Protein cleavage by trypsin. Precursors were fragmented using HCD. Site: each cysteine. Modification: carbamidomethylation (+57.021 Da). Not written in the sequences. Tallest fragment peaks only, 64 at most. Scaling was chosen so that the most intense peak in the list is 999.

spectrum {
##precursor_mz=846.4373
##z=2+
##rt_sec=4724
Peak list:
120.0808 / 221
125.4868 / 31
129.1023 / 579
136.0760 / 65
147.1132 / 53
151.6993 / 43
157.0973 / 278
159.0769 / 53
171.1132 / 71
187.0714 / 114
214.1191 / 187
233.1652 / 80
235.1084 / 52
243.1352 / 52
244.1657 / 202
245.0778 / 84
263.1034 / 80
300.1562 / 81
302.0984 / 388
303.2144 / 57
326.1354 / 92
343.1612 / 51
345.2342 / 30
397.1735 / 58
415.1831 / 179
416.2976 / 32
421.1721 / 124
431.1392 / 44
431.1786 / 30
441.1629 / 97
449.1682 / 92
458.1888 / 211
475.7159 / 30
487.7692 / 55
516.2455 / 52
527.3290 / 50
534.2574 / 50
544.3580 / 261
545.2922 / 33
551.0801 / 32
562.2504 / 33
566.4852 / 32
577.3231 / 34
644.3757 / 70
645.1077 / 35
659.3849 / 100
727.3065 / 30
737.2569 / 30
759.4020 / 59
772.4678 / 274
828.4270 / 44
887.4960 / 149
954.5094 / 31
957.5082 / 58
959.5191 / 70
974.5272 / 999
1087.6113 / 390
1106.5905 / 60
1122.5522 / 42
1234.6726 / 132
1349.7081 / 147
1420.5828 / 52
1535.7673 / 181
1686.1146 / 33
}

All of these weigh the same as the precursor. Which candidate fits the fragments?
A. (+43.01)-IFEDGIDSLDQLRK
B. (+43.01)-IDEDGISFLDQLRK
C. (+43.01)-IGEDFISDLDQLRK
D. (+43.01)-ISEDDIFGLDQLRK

C, sequence (+43.01)-IGEDFISDLDQLRK. The number of matched b and y ions is 11 for A, 8 for B, 17 for C and 8 for D.

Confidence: almost certain, 99%
Ions assigned: immonium F = 120.0808; a1 = 129.1023; y1 = 147.1132; b1 = 157.0973; GE-CO internal = 159.0769; GE internal = 187.0714; b2 = 214.1191; DF-CO internal = 235.1084; ED internal = 245.0778; DF internal = 263.1034; GED internal = 302.0984; y2 = 303.2144; b3 = 343.1612; y3 = 416.2976; SDLD internal = 431.1786; GEDF internal = 449.1682; b4 = 458.1888; y8++ = 487.7692; y4-NH3 = 527.3290; y4 = 544.3580; y5 = 659.3849; y6 = 772.4678; y7 = 887.4960; y8-NH3 = 957.5082; y8 = 974.5272; y9 = 1087.6113; y10 = 1234.6726; y11 = 1349.7081; y13 = 1535.7673